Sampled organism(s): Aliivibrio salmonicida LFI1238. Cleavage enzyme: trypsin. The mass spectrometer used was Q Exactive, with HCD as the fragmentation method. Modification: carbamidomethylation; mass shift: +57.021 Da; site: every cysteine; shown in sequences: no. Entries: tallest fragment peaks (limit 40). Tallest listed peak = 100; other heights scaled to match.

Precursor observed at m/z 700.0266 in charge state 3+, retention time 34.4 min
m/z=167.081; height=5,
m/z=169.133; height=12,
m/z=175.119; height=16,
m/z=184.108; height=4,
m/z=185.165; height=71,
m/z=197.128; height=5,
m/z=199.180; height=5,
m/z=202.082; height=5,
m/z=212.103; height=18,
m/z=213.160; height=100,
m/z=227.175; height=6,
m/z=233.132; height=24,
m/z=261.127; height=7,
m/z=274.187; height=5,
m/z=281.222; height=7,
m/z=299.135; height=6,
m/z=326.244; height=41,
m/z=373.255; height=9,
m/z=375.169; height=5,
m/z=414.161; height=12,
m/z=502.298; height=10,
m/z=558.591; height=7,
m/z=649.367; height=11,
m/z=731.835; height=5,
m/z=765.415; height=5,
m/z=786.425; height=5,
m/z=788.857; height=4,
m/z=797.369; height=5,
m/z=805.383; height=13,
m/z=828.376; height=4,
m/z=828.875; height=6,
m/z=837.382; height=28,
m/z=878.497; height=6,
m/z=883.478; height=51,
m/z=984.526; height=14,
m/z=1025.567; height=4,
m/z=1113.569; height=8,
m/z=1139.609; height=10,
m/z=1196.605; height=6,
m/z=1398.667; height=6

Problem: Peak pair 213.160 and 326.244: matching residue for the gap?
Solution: Between the peaks lies a gap of 113.084, matching leucine or isoleucine (L/I), for which the residue mass is 113.084.

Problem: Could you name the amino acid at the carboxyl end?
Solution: Arginine, symbol R.

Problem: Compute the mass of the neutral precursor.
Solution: Using (m/z − 1.00728) × 3, the mass is 2097.058 Da.

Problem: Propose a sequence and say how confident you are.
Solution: VIIVPNSDM(ox)ETPHFEVVR (confidence 99%)

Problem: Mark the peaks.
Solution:
- 169.13: int(VP-CO)
- 175.12: y1
- 184.11: int(PN-CO)
- 185.17: a2
- 197.13: int(VP)
- 199.18: int(II-CO)
- 202.08: int(NS)
- 212.10: int(PN)
- 213.16: b2
- 227.18: int(II)
- 274.19: y2
- 299.14: int(PNS)
- 326.24: b3
- 373.26: y3
- 414.16: int(PNSD)
- 502.30: y4
- 649.37: y5
- 731.84: y12++
- 786.43: y6
- 788.86: y13++
- 805.38: y14-CH4SO++
- 828.38: y14-H2O++
- 828.88: y14-NH3++
- 837.38: y14++
- 883.48: y7
- 984.53: y8
- 1113.57: y9
- 1196.61: y10-CH4SO
- 1398.67: y12-CH4SO
Likely also present: M(ox)INFLVDEFKK/2 at m/z 700.37, with b2 261.13, b3 375.17, y6 765.42, y7 878.50, y8 1025.57, y9 1139.61